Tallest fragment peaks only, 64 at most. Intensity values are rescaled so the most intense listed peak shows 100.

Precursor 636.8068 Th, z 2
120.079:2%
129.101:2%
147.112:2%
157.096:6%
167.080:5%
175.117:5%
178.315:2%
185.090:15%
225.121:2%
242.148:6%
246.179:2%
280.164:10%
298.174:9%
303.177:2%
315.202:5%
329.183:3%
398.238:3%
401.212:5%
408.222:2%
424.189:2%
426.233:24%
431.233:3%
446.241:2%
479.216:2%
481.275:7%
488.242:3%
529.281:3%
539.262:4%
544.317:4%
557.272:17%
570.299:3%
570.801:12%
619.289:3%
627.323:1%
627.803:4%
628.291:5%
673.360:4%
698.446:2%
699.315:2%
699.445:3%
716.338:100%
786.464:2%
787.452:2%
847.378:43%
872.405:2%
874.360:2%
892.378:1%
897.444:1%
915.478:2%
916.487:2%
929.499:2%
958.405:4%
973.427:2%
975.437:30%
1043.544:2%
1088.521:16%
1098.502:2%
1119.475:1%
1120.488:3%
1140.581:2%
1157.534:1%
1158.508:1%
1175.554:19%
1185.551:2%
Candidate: PSLQMPMSPER - 99%
Modifications: none
Chemical formula: C53H89N15O17S2
Cleavages seen: 9 of 10
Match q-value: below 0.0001
Observed mass: 1271.599 Da
Peak annotations: 175.12: y1; 401.21: y3; 488.24: y4; 619.29: y5; 716.34: y6; 847.38: y7; 424.19: y7++; 975.44: y8; 1088.52: y9; 1175.55: y10; 185.09: b2; 298.17: b3; 426.23: b4; 557.27: b5; 872.41: b8; 1098.50: b10; 699.32: y6-NH3; 958.41: y8-NH3; 479.22: y8-H2O++; 1157.53: y10-H2O; 1158.51: y10-NH3; 167.08: b2-H2O; 280.16: b3-H2O; 408.22: b4-H2O; 539.26: b5-H2O; 157.10: a2; 398.24: a4; 529.28: a5; 627.80: p-H2O++; 628.29: p-NH3++; 242.15: internal LQ; 329.18: internal SLQ

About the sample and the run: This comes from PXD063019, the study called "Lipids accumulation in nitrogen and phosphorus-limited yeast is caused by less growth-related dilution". The study's record names Yarrowia lipolytica and Rhodotorula toruloides. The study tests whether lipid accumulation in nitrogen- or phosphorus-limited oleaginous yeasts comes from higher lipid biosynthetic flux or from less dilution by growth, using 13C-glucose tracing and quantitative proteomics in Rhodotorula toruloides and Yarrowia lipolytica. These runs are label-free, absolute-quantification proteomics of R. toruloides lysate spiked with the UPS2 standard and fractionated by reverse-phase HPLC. Recorded for this sample: strain: IFO0880; material: cells; method: label-free data-dependent acquisition, Orbitrap Fusion Lumos. Cleavage enzyme: trypsin. Acquired with HCD fragmentation.